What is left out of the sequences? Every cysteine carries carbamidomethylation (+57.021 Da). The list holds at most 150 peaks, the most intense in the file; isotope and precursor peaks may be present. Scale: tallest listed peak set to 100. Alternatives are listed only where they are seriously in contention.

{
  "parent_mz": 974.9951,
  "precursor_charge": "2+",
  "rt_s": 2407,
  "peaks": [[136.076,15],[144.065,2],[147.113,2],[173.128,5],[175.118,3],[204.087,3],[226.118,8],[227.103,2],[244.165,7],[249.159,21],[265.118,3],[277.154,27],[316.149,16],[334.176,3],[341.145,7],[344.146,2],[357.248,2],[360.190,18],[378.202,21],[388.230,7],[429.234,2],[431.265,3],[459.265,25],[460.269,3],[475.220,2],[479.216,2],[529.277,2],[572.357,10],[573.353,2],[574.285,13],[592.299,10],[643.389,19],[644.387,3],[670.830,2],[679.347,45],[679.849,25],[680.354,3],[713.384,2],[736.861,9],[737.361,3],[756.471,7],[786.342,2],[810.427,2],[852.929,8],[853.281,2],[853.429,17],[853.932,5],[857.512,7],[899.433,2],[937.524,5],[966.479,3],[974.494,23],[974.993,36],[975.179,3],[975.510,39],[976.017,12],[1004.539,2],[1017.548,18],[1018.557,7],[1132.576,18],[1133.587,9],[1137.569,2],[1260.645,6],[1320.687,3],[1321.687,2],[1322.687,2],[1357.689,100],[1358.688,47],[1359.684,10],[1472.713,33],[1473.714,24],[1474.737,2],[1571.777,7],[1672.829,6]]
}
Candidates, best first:
  LYTVDPQDCTIALANVR | 0.99
Monoisotopic mass: 1947.9724 Da
Backbone bonds with an ion: 13 of 16
Protein: Protein LSM14 homolog B (NEZAVI_LOCUS8923, A0A9P0HCZ5)
Protein's organism: Nezara viridula
Order not shown by the fragments: L1-Y2, A12-L13, N15-V16
Peak identities:
136.08  imm. Y
175.12  y(1)
226.12  internal-PQ
249.16  a(2)
265.12  internal-YT
277.15  b(2)
316.15  internal-TVD
341.15  internal-DPQ
360.19  b(3)-H2O
378.20  b(3)
388.23  y(3)
459.27  y(4)
460.27  y(4) M+1
479.22  internal-YTVD
574.29  b(5)-H2O
592.30  b(5)
643.39  y(6)
644.39  y(6) M+1
670.83  y(12)-NH3++
679.35  y(12)++
679.85  y(12)++ M+1
680.35  y(12)++ M+2
736.86  y(13)++
737.36  y(13)++ M+1
756.47  y(7)
857.51  y(8)
966.48  precursor-NH3++
974.99  precursor++
1017.55  y(9)
1018.56  y(9) M+1
1132.58  y(10)
1133.59  y(10) M+1
1260.65  y(11)
1357.69  y(12)
1358.69  y(12) M+1
1359.68  y(12) M+2
1472.71  y(13)
1473.71  y(13) M+1
1571.78  y(14)
1672.83  y(15)

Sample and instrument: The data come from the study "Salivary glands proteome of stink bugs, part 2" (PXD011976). Species: Nezara viridula. Sample details: material: salivary glands; sex and stage: mature female; extract: soluble protein extract, trypsin digest. The protease used was trypsin. Spectra from Q Exactive Plus.